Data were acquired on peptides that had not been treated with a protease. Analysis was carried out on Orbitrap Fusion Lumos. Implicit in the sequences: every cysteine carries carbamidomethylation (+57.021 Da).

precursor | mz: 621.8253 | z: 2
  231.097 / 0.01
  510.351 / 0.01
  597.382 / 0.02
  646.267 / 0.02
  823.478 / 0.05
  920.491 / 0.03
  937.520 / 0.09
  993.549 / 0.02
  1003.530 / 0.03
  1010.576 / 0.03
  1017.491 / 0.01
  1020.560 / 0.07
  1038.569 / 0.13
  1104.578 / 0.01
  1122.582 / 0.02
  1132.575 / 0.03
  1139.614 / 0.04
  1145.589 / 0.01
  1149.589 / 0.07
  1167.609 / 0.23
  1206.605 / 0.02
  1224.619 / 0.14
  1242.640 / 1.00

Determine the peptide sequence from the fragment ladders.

A neutral mass of 1241.636 Da follows from the precursor at m/z 621.8253 with charge 2+.

For the y series, read from the C-terminus and start from water plus a proton (19.018):
y? 646.267: +627.249 = residues not identified by this step
y? 1017.491: +371.224 = residues not identified by this step
y? 1145.589: +128.098 = K
Interval from the last y ion to the full peptide (MH+): 97.05 = P

b series, read from the N-terminus, starting from a proton (1.007):
b? 510.351: +509.344 = residues not identified by this step
b? 597.382: +87.031 = S
b? 823.478: +226.096 = a gap that fits E + P (order open)
b? 937.520: +114.042 = N
b? 1038.569: +101.049 = T
b? 1167.609: +129.040 = E
Gap between the last b ion and the whole peptide (MH+, less water): 57.02 = G

The complement of y 1017.491 lies 284.19 from b 510.351: a gap that fits K + R (order open)

These steps get as far as PK[284.19 Da]S[226.096 Da]NTEG, leaving the gaps open.

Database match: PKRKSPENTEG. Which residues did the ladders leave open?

Gap 284.19 -> RK (284.196)
Gap 226.096 -> PE (226.095)
The peptide's calculated mass is 1241.636 Da.

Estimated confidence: 99%
Interpreted peaks: b4 at 510.351, b5 at 597.382, y6 at 646.267, b7 at 823.478, b8-17 at 920.491, b8 at 937.520, a9 at 1010.576, y9 at 1017.491, b9-18 at 1020.560, b9 at 1038.569, a10 at 1139.614, y10 at 1145.589, b10-18 at 1149.589, b10 at 1167.609, p at 1242.640